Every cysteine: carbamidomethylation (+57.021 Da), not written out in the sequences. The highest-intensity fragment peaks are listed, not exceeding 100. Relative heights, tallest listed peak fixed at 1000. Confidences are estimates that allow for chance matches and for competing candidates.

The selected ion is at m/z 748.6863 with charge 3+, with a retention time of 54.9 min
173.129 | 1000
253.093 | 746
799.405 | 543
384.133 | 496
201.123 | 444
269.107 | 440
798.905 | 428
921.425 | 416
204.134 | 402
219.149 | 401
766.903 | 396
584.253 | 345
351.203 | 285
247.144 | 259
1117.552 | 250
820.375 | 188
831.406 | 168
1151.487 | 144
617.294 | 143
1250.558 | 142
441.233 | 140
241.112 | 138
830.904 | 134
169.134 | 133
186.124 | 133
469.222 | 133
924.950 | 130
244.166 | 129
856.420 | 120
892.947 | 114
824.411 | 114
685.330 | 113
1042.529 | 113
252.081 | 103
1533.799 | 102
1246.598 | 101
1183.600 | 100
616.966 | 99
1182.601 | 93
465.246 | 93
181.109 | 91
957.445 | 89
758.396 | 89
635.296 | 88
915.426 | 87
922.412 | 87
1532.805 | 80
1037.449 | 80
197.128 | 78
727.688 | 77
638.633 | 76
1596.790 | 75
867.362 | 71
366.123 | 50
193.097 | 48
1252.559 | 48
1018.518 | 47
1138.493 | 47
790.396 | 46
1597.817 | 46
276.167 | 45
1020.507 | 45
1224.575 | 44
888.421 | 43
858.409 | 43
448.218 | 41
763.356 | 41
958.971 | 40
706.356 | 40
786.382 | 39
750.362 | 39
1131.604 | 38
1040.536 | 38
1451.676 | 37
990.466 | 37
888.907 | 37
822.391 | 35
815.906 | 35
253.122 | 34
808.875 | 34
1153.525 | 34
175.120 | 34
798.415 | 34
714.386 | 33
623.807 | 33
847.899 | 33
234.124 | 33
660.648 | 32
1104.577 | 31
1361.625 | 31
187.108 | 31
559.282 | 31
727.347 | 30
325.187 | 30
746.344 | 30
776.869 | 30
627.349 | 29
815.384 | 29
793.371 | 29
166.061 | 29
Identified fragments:
a2	173.13
y14-CH4SO 2+ 13C	799.41
int MHD	384.13
b2	201.12
y14-CH4SO 2+	798.91
y2	204.13
b5	584.25
y3	351.20
y14 2+ 13C	831.41
y14 2+	830.90
y2-H2O	186.12
b4	469.22
y15-CH4SO 2+	856.42
y6	685.33
y9	1042.53
y4	465.25
y14-CH4SO	1596.79
y15 2+	888.42
y4-NH3	448.22
y14-NH3 2+	822.39
b14 2+	808.88
y7	798.42
y2-NH3	187.11
Best candidate: SIMHDPM[Oxidation]AM[Oxidation]RPFLGYNFGK [99%]
Molecular formula: C100H150N26O27S3 | Cleavages seen: 10 of 18 | Observed mass: 2243.037 Da

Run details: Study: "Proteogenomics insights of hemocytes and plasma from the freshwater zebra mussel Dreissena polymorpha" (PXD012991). The sample is from Dreissena polymorpha. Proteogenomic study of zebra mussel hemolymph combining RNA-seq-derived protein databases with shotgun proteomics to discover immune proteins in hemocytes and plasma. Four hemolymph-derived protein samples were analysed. The digest was prepared with trypsin. Measured on Q Exactive.